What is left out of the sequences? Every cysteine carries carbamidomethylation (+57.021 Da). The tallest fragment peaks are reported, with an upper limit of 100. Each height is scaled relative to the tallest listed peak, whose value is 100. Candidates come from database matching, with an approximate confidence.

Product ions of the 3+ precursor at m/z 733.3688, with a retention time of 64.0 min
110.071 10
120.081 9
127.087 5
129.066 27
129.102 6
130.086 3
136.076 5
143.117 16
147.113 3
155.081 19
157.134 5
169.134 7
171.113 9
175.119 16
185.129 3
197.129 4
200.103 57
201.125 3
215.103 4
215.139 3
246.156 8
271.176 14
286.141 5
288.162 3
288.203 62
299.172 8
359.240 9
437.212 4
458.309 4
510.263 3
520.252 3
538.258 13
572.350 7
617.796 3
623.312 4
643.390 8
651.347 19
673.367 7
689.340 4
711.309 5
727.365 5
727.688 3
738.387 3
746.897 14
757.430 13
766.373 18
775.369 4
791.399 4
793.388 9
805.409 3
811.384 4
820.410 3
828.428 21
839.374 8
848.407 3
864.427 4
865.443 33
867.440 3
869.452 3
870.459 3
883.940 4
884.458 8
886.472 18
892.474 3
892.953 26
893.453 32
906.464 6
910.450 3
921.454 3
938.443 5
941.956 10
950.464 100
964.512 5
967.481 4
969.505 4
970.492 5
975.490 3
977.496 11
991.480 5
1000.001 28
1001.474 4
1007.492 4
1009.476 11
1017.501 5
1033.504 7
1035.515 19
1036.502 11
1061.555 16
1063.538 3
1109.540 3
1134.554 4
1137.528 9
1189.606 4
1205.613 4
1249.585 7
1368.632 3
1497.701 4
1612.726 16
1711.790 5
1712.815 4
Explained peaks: 120.081 is Imm-F, 129.066 is b(2)+, 136.076 is Imm-Y, 143.117 is internal-AV-CO, 169.134 is internal-PV-CO, 171.113 is internal-AV, 175.119 is y(1)+, 197.129 is internal-PV, 200.103 is b(3)+, 215.103 is internal-VD, 271.176 is y(2)-NH3+, 286.141 is internal-AVD, 288.203 is y(2)+, 299.172 is b(4)+, 617.796 is b(11)++, 651.347 is y(5)+, 673.367 is y(11)++, 727.365 is precursor-H2O+++, 727.688 is precursor-NH3+++, 738.387 is y(12)-NH3++, 746.897 is y(12)++, 766.373 is y(6)+, 828.428 is y(13)++, 848.407 is y(7)-NH3+, 865.443 is y(7)+, 883.940 is y(14)-H2O++, 892.953 is y(14)++, 893.453 is y(14)++ isotope, 941.956 is y(15)-NH3++, 950.464 is y(15)++, 964.512 is y(8)+, 1000.001 is y(16)++, 1009.476 is b(9)+, 1035.515 is y(17)++, 1061.555 is y(9)+, 1109.540 is a(10)+, 1137.528 is b(10)+, 1189.606 is y(10)+
Potential peptides:
1) GAAVDEYFRQPVVDTFDIR, probability 0.99
Calculated mass: 2197.0804 Da
Error: +1.9 ppm
Share of listed intensity explained: 64%
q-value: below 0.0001
Neutral mass: 2197.085 Da
Residues the ladder does not order: G1-A2, T15-D17

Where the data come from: Organisms in this study: Homo sapiens and Mus musculus. Recorded for this sample: strain: C57BL/6; material: cerebellum; genotype: Sacs knockout; extract: whole tissue lysate (8 M urea); method: Orbitrap Exploris 480. Protein digestion was performed with trypsin. Fragmentation was done with HCD.